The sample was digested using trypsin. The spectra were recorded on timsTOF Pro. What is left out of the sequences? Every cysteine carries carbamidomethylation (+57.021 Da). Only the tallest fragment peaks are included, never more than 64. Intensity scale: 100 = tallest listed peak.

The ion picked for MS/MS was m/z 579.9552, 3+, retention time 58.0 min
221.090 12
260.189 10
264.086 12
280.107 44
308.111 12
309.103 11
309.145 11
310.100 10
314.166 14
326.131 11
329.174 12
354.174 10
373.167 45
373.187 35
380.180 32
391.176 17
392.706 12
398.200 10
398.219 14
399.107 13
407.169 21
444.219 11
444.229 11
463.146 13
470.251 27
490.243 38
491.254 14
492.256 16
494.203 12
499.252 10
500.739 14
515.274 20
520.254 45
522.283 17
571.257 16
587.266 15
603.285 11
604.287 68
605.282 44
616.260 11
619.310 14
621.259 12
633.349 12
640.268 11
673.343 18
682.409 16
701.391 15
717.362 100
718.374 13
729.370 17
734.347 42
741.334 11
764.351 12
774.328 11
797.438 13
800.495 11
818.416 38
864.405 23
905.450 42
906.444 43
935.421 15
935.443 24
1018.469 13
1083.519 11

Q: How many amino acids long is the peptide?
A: It has 15 residues.

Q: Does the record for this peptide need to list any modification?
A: No reportable modification.

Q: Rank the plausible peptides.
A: VICFVDVSTLNVEDK (prob. 99%)

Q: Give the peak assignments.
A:
mz,ion
604.287,y5
373.167,y3-18
520.254,b4
734.347,b6
905.450,y8
490.243,y4
818.416,y7
373.187,b3
407.169,internal-CFV
391.176,y3
492.256,a4
587.266,y5-17
314.166,internal-VDV
444.219,y8-18(2+)